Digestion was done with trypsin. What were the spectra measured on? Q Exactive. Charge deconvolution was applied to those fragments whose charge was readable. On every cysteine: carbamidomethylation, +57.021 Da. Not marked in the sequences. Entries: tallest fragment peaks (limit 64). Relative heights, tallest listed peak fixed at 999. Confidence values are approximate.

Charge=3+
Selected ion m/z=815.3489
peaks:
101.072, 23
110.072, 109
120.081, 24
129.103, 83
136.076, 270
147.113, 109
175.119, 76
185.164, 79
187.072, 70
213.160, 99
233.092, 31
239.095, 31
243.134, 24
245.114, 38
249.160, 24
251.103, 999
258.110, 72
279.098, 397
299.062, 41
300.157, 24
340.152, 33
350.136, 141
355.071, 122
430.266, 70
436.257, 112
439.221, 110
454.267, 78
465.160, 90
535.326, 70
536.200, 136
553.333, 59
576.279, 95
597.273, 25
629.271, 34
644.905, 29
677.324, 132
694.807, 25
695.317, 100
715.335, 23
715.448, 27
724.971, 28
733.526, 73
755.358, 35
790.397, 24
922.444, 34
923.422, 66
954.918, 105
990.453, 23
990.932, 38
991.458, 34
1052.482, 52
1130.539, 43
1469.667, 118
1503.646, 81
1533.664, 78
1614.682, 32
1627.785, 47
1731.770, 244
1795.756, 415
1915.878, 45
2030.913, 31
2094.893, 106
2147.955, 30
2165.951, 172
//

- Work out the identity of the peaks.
  y1 +K 147.113; y3 +YE 439.221; y4 +H 576.279; y5 +T 677.324; y6 +I 790.397; y12²⁺ 694.807; y13 +D 1503.646; y15 +YE 1795.756; y16²⁺ +I 954.918; y17²⁺ +A 990.453; y18 +D 2094.893; y19 +A 2165.951; b2 +DY 279.098; b3 +A 350.136; b4 +D 465.160; b5 +A 536.200; y1-H2O 129.103; y14-H2O 1614.682; y15-CH4SO 1731.770; y17-CH4SO 1915.878; y18-CH4SO 2030.913; y19-H2O 2147.955; a2 251.103; int(AD) 187.072; int(ADA) 258.110; int(DAI) 300.157; immonium H 110.072; immonium Y 136.076

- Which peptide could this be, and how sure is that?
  {"DYADAIYEDGHGM(+15.99)EAITHYEK": 0.99}

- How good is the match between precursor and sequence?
  m/z (calc) = 815.3497; error = -1.0 ppm.

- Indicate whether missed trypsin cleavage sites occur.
  No, none.

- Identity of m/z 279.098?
  mz=279.098; ion=b2; description=the first 2 residues (DY), charge 1+